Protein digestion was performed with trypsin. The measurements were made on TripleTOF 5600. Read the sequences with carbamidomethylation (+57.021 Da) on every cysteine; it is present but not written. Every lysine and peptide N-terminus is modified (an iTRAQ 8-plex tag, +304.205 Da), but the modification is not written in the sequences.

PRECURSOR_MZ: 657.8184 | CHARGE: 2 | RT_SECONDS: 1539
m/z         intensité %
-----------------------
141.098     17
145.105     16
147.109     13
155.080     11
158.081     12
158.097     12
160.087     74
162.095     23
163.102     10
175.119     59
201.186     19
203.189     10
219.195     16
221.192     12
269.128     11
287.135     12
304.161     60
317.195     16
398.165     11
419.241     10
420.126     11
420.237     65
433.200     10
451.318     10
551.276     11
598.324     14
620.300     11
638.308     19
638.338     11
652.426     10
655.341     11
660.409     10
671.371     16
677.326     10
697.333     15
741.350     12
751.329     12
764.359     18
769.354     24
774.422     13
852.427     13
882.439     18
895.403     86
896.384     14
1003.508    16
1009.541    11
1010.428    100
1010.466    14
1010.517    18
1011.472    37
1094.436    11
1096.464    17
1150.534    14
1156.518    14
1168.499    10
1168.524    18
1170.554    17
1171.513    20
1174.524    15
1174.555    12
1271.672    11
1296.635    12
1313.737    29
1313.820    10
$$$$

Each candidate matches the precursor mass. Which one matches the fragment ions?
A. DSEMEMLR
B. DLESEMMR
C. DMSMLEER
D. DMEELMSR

Select C (DMSMLEER). The counts of b and y ions that match are 5 for A, 3 for B, 12 for C and 5 for D.

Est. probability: 99%
Identified fragments: y1+ = 175.119, y2-NH3+ = 287.135, y2+ = 304.161, b1+ = 420.237, y3+ = 433.200, b2+ = 551.276, b3-H2O+ = 620.300, b3+ = 638.308, y5+ = 677.326, a4+ = 741.350, b4-H2O+ = 751.329, y6+ = 764.359, b4+ = 769.354, b5+ = 882.439, y7+ = 895.403, b6+ = 1011.472